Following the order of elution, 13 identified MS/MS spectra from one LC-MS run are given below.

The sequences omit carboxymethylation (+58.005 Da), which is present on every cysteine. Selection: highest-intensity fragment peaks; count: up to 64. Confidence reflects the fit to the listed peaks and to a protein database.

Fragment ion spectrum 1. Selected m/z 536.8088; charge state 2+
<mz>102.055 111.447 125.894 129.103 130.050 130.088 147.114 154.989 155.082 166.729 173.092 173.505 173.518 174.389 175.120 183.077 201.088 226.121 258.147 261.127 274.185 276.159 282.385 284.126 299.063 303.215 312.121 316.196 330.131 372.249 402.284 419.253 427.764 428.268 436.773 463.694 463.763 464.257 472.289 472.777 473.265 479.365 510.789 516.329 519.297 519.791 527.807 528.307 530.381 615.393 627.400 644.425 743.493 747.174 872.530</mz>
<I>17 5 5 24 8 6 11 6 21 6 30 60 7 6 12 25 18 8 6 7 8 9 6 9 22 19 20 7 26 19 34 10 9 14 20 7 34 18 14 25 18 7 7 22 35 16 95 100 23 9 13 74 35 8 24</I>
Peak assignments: a1 at 102.055, y1-H2O at 129.103, y1-NH3 at 130.088, y1 at 147.114, a2 at 173.092, b2-H2O at 183.077, b2 at 201.088, y2 at 303.215, b3-H2O at 312.121, b3 at 330.131, y6^2 at 372.249, y3 at 402.284, y7-H2O^2 at 427.764, y7^2 at 436.773, b8^2 at 463.763, y8^2 at 472.289, precursor-H2O^2 at 527.807, precursor-H2O^2 M+1 at 528.307, y4 at 530.381, y5-NH3 at 627.400, y5 at 644.425, y6 at 743.493, y7 at 872.530
Assignment: EAEVNKVRK
Assignment confidence: 0.99
Other possibilities: n/a
Matched intensity: 63%
Backbone bonds with an ion: 8 of 8

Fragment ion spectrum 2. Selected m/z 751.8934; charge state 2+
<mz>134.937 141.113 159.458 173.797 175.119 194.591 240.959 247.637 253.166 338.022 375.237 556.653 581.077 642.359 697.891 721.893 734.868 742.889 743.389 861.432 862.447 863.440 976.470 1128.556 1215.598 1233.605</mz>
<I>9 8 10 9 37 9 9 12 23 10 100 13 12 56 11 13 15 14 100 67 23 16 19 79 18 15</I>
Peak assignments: y1 at 175.119, b2-NH3 at 253.166, y3 at 375.237, b5 at 642.359, precursor-H2O^2 at 742.889, precursor-NH3^2 at 743.389, y7 at 861.432, y8 at 976.470, b9 at 1128.556, b10 at 1215.598, y10 at 1233.605
Assignment: LREKDEEIDSIR
Assignment confidence: 0.99
Other possibilities: n/a
Matched intensity: 75%
Backbone bonds with an ion: 6 of 11

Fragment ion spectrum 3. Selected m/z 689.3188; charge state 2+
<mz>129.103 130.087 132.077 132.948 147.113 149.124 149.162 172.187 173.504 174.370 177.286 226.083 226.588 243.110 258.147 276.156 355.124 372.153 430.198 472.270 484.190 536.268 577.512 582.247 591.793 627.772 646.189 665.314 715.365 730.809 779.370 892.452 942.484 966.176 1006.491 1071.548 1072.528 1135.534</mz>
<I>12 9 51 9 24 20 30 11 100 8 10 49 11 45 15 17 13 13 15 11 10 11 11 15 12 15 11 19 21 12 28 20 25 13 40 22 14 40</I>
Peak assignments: y1-H2O at 129.103, y1-NH3 at 130.087, y1 at 147.113, b2-NH3 at 226.083, b2 at 243.110, y2-H2O at 258.147, y2 at 276.156, b3-NH3 at 355.124, b3 at 372.153, y4 at 536.268, b5-NH3 at 582.247, y5 at 665.314, y6-CH4SO at 715.365, y6 at 779.370, y7 at 892.452, y8 at 1006.491, y9 at 1135.534
Assignment: NQENLNEM[+15.9949]IEK
Assignment confidence: 0.99
Other possibilities: n/a
Matched intensity: 48%
Backbone bonds with an ion: 8 of 10

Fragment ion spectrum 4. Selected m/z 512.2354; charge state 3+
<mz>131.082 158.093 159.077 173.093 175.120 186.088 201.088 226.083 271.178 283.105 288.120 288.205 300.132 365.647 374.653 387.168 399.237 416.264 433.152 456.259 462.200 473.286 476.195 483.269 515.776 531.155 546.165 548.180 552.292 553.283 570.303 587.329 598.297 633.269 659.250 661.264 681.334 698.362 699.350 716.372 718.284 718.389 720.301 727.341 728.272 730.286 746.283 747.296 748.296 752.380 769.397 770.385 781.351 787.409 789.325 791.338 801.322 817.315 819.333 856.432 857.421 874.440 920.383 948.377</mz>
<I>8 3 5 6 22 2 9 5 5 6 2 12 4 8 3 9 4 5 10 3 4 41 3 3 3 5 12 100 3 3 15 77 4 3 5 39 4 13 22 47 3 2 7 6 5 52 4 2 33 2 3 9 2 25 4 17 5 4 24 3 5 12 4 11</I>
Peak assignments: internal SA-CO at 131.082, y1-NH3 at 158.093, internal SA at 159.077, internal AE-CO at 173.093, y1 at 175.120, internal GQ at 186.088, internal AE at 201.088, y2-NH3 at 271.178, internal SAE at 288.120, y2 at 288.205, internal NGQ at 300.132, b6-H2O^2 at 365.647, b6^2 at 374.653, y3-NH3 at 399.237, y3 at 416.264, b3 at 433.152, y4-NH3 at 456.259, y4 at 473.286, b4-NH3 at 531.155, b4 at 548.180, y5-NH3 at 570.303, y5 at 587.329, a5 at 633.269, b5 at 661.264, y6-H2O at 698.362, y6-NH3 at 699.350, y6 at 716.372, a6 at 720.301, b6-H2O at 730.286, b6 at 748.296, y7-H2O at 769.397, y7-NH3 at 770.385, y7 at 787.409, a7 at 791.338, b7-H2O at 801.322, b7 at 819.333, y8-H2O at 856.432, y8-NH3 at 857.421, y8 at 874.440, a8 at 920.383, b8 at 948.377
Assignment: RCDDLSAENGQLR
Assignment confidence: 0.99
Other possibilities: n/a
Matched intensity: 88%
Backbone bonds with an ion: 10 of 12

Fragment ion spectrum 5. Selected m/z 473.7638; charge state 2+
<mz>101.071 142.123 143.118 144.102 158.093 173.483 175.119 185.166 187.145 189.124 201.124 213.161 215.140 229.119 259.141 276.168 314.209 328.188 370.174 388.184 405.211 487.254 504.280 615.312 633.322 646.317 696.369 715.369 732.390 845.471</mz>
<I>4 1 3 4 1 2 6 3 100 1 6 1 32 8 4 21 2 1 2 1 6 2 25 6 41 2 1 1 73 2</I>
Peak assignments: y1-NH3 at 158.093, y1 at 175.119, internal LV-CO at 185.166, a2 at 187.145, internal VE-CO at 201.124, internal LV at 213.161, b2 at 215.140, internal VE at 229.119, y2-NH3 at 259.141, y2 at 276.168, b3 at 314.209, internal VEV at 328.188, y3-NH3 at 388.184, y3 at 405.211, y4-NH3 at 487.254, y4 at 504.280, y5-H2O at 615.312, y5 at 633.322, y6-NH3 at 715.369, y6 at 732.390, y7 at 845.471
Assignment: TLVEVETR
Assignment confidence: 0.99
Other possibilities: n/a
Matched intensity: 94%
Backbone bonds with an ion: 7 of 7

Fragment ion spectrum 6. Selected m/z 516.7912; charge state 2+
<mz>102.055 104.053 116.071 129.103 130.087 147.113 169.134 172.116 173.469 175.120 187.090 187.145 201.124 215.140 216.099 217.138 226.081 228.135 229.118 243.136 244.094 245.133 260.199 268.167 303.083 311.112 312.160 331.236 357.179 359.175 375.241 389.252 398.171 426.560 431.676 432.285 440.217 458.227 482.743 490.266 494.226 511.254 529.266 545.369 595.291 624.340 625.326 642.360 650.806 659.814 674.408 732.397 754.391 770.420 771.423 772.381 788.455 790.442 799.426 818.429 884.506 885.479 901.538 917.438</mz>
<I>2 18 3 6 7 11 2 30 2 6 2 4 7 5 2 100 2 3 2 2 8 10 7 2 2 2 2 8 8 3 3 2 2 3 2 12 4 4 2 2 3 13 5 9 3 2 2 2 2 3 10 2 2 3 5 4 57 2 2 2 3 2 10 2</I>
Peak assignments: imm. E at 102.055, imm. M at 104.053, y1-H2O at 129.103, y1-NH3 at 130.087, y1 at 147.113, internal LT-CO at 187.145, internal LT at 215.140, internal NE-CO at 216.099, a2 at 217.138, internal IN at 228.135, internal EL at 243.136, internal NE at 244.094, b2 at 245.133, y2 at 260.199, y3 at 331.236, internal INE at 357.179, b3 at 359.175, y4 at 432.285, internal NELT at 458.227, y5 at 545.369, y6 at 674.408, y7-NH3 at 771.423, y7 at 788.455, y8-NH3 at 884.506, y8 at 901.538
Assignment: MINELTALK
Assignment confidence: 0.99
Other possibilities: n/a
Matched intensity: 69%
Backbone bonds with an ion: 8 of 8

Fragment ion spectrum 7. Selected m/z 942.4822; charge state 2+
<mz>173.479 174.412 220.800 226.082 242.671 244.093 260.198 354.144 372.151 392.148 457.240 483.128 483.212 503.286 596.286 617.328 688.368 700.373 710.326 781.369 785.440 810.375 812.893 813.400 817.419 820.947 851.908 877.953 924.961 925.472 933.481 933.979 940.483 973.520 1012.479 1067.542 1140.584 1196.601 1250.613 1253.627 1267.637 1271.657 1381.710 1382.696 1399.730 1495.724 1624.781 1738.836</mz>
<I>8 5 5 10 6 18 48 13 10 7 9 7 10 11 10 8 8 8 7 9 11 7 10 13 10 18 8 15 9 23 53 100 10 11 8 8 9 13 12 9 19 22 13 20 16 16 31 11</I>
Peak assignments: b2-H2O at 226.082, b2 at 244.093, y2 at 260.198, b4-H2O at 354.144, b4 at 372.151, y4 at 503.286, y5 at 617.328, y6 at 688.368, y12^2 at 700.373, b15^2 at 812.893, b15^2 M+1 at 813.400, y7 at 817.419, y15^2 at 820.947, y16^2 at 877.953, precursor-H2O^2 at 933.481, precursor-NH3^2 at 933.979, y8 at 973.520, b10 at 1067.542, y10-NH3 at 1140.584, b11 at 1196.601, b12-NH3 at 1250.613, b12 at 1267.637, y11 at 1271.657, y12-H2O at 1381.710, y12-NH3 at 1382.696, y12 at 1399.730, b14 at 1495.724, b15 at 1624.781
Assignment: ENAGLQNALREANNELK
Assignment confidence: 0.99
Other possibilities: n/a
Matched intensity: 75%
Backbone bonds with an ion: 12 of 16

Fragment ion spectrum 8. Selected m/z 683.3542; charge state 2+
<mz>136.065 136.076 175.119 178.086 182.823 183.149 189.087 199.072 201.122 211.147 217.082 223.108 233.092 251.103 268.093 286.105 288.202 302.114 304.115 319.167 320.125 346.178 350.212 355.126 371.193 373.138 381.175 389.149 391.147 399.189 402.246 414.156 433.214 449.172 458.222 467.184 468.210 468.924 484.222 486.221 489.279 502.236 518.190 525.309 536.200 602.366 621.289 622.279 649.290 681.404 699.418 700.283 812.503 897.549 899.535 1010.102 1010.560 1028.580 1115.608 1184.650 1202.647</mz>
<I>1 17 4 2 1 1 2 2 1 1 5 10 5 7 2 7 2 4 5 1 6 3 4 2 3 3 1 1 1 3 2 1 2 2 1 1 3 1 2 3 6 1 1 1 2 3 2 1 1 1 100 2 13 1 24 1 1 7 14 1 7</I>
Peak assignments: imm. Y at 136.076, y1 at 175.119, internal LP-CO at 183.149, internal SE-CO at 189.087, internal SE-H2O at 199.072, internal SL at 201.122, internal LP at 211.147, internal SE at 217.082, a2 at 223.108, b2-H2O at 233.092, b2 at 251.103, internal SSE-H2O at 286.105, y2 at 288.202, internal SSE at 304.115, b3-H2O at 320.125, y6^2 at 350.212, internal SSES at 391.147, y3 at 402.246, b4-H2O at 449.172, b4 at 467.184, y4 at 489.279, internal PISNL at 525.309, b5-H2O at 536.200, y5 at 602.366, b6-H2O at 649.290, y6-H2O at 681.404, y6 at 699.418, y7 at 812.503, y8 at 899.535, y9-H2O at 1010.560, y9 at 1028.580, y10 at 1115.608, y11-H2O at 1184.650, y11 at 1202.647
Assignment: YSSESLPISNLR
Assignment confidence: 0.99
Other possibilities: n/a
Matched intensity: 84%
Backbone bonds with an ion: 11 of 11

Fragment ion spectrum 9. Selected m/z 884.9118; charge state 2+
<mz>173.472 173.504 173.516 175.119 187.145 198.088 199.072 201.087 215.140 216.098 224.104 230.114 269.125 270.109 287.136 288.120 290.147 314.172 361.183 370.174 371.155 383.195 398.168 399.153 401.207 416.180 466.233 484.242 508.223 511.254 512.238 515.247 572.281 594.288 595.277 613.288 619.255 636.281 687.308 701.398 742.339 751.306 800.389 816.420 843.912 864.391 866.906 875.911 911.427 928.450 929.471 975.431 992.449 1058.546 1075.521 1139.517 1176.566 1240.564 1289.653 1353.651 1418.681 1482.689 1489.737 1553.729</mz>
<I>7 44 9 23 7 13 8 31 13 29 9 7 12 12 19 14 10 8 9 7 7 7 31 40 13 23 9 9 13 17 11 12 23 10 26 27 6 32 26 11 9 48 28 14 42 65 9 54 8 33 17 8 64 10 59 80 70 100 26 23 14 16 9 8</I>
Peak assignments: y1 at 175.119, internal LT-CO at 187.145, b2-H2O at 198.088, b2-NH3 at 199.072, internal AE at 201.087, internal LT at 215.140, b2 at 216.098, b3-H2O at 269.125, b3-NH3 at 270.109, b3 at 287.136, internal SAE at 288.120, y2 at 290.147, internal AEL at 314.172, y3 at 361.183, b4-H2O at 398.168, b4-NH3 at 399.153, internal SAEL at 401.207, b4 at 416.180, y4 at 508.223, b5-H2O at 511.254, b5-NH3 at 512.238, y5-CH4SO at 572.281, b6-NH3 at 613.288, y5-NH3 at 619.255, y5 at 636.281, y6-CH4SO at 687.308, y6 at 751.306, y7-CH4SO at 800.389, y7 at 864.391, precursor-H2O^2 at 875.911, y8-CH4SO at 928.450, y8-NH3 at 975.431, y8 at 992.449, y9-CH4SO at 1075.521, y9 at 1139.517, y10-CH4SO at 1176.566, y10 at 1240.564, y11-CH4SO at 1289.653, y11 at 1353.651, y12 at 1482.689, y13-CH4SO at 1489.737, y13 at 1553.729
Assignment: QSAELTFQLDQM[+15.9949]ADR
Assignment confidence: 0.99
Other possibilities: n/a
Matched intensity: 80%
Backbone bonds with an ion: 13 of 14

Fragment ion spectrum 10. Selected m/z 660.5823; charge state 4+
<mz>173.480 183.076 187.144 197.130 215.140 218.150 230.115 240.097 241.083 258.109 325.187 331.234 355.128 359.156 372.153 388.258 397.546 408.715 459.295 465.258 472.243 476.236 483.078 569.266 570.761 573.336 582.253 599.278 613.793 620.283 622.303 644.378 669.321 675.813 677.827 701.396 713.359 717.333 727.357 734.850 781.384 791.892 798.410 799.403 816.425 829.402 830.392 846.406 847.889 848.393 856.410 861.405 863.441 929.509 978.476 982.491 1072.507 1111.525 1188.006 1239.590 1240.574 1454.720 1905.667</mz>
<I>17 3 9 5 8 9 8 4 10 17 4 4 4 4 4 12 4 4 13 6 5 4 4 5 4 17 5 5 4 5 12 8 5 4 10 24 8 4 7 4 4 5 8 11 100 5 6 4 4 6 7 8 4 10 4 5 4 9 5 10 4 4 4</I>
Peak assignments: a2 at 187.144, b2-H2O at 197.130, b2 at 215.140, y2 at 218.150, internal TQ at 230.115, internal QE-H2O at 240.097, internal QE at 258.109, b3-H2O at 325.187, y3 at 331.234, internal TQE at 359.156, internal QEN at 372.153, y4 at 388.258, y9^2 at 408.715, y5 at 459.295, y10^2 at 465.258, b4 at 472.243, b5-NH3 at 569.266, y6 at 573.336, b10^2 at 613.793, y7 at 644.378, b11-NH3^2 at 669.321, b11^2 at 677.827, y8 at 701.396, b12^2 at 727.357, y9-H2O at 798.410, y9-NH3 at 799.403, y9 at 816.425, b7 at 848.393, y10 at 929.509, b9-NH3 at 1072.507
Assignment: LTQENFDLQHQVQELDGANAGLAK
Assignment confidence: 0.99
Other possibilities: n/a
Matched intensity: 64%
Backbone bonds with an ion: 15 of 23

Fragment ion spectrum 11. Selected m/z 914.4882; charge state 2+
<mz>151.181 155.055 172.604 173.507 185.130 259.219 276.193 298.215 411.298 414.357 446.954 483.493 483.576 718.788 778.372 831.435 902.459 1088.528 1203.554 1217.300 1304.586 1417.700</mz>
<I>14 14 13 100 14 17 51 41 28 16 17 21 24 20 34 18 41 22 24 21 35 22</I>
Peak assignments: b2 at 185.130, b3 at 298.215, b4 at 411.298, y8 at 902.459, y10 at 1088.528, y11 at 1203.554, y12 at 1304.586, y13 at 1417.700
Assignment: IAILITDGEPTDIEATR
Assignment confidence: 0.90
Other possibilities: n/a
Matched intensity: 37%
Backbone bonds with an ion: 7 of 16

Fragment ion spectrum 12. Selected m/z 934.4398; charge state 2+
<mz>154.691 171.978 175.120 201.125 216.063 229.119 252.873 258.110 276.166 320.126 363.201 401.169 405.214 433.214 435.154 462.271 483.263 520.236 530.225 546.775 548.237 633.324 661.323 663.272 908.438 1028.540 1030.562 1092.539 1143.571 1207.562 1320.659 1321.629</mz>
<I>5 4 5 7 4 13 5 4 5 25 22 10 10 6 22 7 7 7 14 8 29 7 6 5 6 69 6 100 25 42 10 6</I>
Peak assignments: y1 at 175.120, a2 at 201.125, b2 at 229.119, y2 at 276.166, internal DFG at 320.126, y3 at 363.201, internal GDID at 401.169, a4 at 405.214, b4 at 433.214, internal DFGD at 435.154, y4 at 462.271, b5-H2O at 530.225, y10^2 at 546.775, b5 at 548.237, a6 at 633.324, b6 at 661.323, y10-CH4SO at 1028.540, y10 at 1092.539, y11-CH4SO at 1143.571, y11 at 1207.562, y12 at 1320.659
Assignment: LDFGDIDPSGEM[+15.9949]IVSTR
Assignment confidence: 0.99
Other possibilities: n/a
Matched intensity: 88%
Backbone bonds with an ion: 9 of 16

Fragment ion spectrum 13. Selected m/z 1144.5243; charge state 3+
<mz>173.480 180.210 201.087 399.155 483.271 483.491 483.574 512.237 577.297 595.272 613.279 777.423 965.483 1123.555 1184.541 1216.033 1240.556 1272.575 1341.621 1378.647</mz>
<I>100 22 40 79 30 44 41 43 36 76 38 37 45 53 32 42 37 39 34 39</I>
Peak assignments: internal AE at 201.087, b4 at 399.155, b5 at 512.237, y5 at 577.297, b6-H2O at 595.272, b6 at 613.279, y7 at 777.423, y9 at 965.483, y11 at 1123.555, y22^2 at 1216.033, y23^2 at 1272.575, y13 at 1341.621
Assignment: [-17.0265]-QSAELTFQLDQM[+15.9949]ADRLEDAM[+15.9949]GTSTTVSEVSR
Assignment confidence: 0.90
Other possibilities: n/a
Matched intensity: 62%
Backbone bonds with an ion: 10 of 30

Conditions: The sample comes from Mytilus edulis. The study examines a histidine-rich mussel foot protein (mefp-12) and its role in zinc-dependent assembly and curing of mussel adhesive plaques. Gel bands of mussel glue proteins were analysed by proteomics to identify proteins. The protease used was trypsin. Instrument | Orbitrap Fusion.